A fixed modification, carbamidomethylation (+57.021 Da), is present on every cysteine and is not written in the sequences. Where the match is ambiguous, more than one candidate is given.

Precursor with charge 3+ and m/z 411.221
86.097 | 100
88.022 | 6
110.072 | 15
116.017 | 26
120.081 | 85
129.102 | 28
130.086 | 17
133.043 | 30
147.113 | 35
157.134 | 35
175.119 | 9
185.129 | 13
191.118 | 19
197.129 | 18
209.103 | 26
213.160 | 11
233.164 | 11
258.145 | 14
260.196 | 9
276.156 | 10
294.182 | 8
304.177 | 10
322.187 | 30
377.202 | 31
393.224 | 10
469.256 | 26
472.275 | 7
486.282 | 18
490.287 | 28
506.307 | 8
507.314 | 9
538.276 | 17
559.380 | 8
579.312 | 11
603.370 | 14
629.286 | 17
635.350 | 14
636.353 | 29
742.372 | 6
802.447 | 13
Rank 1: HAIFCLLTEK
Confidence: very high, 99%
Modified residues: only the fixed ones
Formula: C56H90N14O15S
Theoretical neutral mass: 1230.6431 Da
Share of listed intensity explained: 70%
Backbone bonds with an ion: 8 of 9
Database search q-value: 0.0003
Neutral mass: 1230.641 Da
Fragment annotation:
- 86.10: immonium L/I
- 110.07: immonium H
- 120.08: immonium F
- 129.10: y1-H2O
- 130.09: y1-NH3
- 133.04: immonium C(cam)
- 147.11: y1
- 157.13: int. AI-CO
- 185.13: int. AI
- 209.10: b2
- 258.15: y2-H2O
- 276.16: y2
- 304.18: b3-H2O
- 322.19: b3
- 377.20: y3
- 469.26: b4
- 472.28: y4-H2O
- 490.29: y4
- 603.37: y5
- 629.29: b5
- 742.37: b6

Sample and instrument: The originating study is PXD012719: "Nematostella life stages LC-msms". The sample material stems from Nematostella vectensis. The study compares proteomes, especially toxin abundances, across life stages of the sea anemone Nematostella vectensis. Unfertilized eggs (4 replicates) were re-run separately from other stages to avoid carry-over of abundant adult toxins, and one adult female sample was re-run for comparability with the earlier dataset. The digesting enzyme was trypsin. MS used: Q Exactive. Fragments with a clear isotope pattern were recalculated as singly charged ions.